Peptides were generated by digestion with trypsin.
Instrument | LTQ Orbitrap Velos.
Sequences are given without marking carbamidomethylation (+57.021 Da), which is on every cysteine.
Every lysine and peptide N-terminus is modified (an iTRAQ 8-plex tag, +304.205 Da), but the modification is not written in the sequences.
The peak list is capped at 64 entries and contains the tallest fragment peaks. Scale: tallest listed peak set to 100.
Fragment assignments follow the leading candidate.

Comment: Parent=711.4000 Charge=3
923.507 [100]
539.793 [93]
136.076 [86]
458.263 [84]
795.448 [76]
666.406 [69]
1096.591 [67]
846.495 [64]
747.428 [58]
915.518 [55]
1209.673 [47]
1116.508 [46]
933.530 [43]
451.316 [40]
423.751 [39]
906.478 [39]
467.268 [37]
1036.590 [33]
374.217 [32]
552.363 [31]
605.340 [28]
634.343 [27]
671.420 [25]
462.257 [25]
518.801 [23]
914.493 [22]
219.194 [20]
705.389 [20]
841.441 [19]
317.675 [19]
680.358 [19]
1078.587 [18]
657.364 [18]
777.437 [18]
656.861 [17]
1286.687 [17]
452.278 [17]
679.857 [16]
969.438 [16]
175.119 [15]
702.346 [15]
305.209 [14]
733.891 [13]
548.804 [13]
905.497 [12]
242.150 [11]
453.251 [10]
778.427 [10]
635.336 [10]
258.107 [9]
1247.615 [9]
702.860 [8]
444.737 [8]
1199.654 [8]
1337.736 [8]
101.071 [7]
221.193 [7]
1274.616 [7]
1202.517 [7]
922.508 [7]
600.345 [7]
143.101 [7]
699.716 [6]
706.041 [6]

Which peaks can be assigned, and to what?
923.507  y5
136.076  imm(Y)
795.448  y4
666.406  y3
1096.591  b8
846.495  b6
747.428  b5
915.518  b7-H2O
1209.673  b9
933.530  b7
451.316  y1
906.478  y5-NH3
1036.590  y6
552.363  y2
634.343  b4
462.257  y5 2+
518.801  y6 2+
705.389  parent-H2O 3+
1078.587  b8-H2O
777.437  y4-H2O
1286.687  y8
305.209  tag ion
905.497  y5-H2O
242.150  int. IQ
453.251  y5-H2O 2+
778.427  y4-NH3
635.336  y8-NH3 2+
258.107  int. QE
1199.654  y7
1337.736  b10
101.071  imm(Q)

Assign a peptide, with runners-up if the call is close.
1) GSNALVSYIQENTK, probability 0.99

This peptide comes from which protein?
Delta-1-pyrroline-5-carboxylate synthase (P5CS, B7GBH2), residues 515 to 528.

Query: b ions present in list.
b4, b5, b6, b7, b8, b9 and b10.